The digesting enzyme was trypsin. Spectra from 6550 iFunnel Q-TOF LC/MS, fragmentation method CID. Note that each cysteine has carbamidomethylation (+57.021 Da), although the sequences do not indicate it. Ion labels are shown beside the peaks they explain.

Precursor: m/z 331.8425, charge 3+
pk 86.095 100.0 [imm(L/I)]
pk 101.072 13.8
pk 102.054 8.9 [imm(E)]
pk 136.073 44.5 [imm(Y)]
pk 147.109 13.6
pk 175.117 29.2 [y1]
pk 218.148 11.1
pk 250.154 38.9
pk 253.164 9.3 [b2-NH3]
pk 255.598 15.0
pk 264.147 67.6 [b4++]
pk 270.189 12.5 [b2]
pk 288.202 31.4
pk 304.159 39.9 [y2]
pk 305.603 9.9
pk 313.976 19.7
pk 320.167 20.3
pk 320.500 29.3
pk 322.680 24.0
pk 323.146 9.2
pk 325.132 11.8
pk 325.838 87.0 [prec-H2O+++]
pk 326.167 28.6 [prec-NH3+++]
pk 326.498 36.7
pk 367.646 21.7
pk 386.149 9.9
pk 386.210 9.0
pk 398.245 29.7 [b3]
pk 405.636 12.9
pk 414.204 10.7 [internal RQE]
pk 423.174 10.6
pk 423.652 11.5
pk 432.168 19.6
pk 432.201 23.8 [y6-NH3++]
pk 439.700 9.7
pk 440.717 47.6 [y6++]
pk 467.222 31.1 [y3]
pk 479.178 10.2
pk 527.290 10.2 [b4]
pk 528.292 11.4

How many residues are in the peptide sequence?
Its length is 7 residues.

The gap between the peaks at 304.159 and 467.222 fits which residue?
The gap amounts to 163.063; the matching residue is tyrosine (Y) at residue mass 163.063.

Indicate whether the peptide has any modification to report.
No, nothing to report.

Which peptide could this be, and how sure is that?
IRQEYER
Estimated probability: 99%

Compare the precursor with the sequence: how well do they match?
We calculate m/z 331.8419, so the error is +1.7 ppm.